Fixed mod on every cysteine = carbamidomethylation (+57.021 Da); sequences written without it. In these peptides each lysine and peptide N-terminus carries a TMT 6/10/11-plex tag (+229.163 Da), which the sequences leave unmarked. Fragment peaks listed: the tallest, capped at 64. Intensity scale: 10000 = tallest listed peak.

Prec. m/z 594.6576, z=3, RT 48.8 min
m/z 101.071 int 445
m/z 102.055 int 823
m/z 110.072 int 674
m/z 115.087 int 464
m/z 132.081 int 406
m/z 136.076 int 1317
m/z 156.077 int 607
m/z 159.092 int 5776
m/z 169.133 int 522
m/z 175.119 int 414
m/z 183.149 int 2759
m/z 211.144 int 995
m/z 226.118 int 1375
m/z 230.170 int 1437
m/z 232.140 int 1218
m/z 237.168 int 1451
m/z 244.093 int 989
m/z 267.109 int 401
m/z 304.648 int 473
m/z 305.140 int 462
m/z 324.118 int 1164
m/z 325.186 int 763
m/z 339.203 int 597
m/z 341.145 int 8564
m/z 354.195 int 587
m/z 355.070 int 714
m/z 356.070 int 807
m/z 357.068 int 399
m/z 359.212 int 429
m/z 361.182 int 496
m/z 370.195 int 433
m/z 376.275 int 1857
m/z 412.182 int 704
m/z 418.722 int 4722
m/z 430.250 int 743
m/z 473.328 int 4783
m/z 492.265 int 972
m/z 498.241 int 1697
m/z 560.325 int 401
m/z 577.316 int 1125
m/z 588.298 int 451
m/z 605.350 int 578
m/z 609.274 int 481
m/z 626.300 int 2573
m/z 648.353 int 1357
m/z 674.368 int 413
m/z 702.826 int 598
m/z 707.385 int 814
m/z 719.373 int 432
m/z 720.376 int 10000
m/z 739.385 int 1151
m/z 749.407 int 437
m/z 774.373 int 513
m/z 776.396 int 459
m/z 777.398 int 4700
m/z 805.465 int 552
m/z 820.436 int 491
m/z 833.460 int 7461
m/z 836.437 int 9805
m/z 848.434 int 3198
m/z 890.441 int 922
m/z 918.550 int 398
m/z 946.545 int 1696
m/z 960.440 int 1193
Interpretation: FDLDLIPIQHEGR, 90%
Formula: C78[13C]4H129N20[15N]O23; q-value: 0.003; From protein: AmmeMemoRadiSam system protein B (amrB, A0A6P1ZGF9); Protein's organism: Oceanidesulfovibrio marinus; Precursor neutral mass: 1780.951 Da; Order not fixed by the main ion series: F1-D2
Annotation: 101.071 imm Q; 102.055 imm E; 110.072 imm H; 175.119 y1+; 183.149 internal-IP-CO; 211.144 internal-IP; 230.170 whole tag; 232.140 y2+; 267.109 internal-HE; 304.648 y5-H2O++; 305.140 y5-NH3++; 339.203 internal-PIQ; 361.182 y3+; 370.195 y6++; 418.722 y7++; 492.265 b2+; 498.241 y4+; 605.350 b3+; 609.274 y5-NH3+; 626.300 y5+; 720.376 b4+; 739.385 y6+; 805.465 a5+; 833.460 b5+; 836.437 y7+; 918.550 a6+; 946.545 b6+

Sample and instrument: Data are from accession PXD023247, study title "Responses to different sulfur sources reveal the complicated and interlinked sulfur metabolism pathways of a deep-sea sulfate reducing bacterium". Sample origin: Oceanidesulfovibrio marinus. Recorded for this sample: run type: fraction series; strain: CS1; material: cells. For digestion, trypsin was used. The instrument in this experiment was Q Exactive Plus; ions were fragmented by HCD.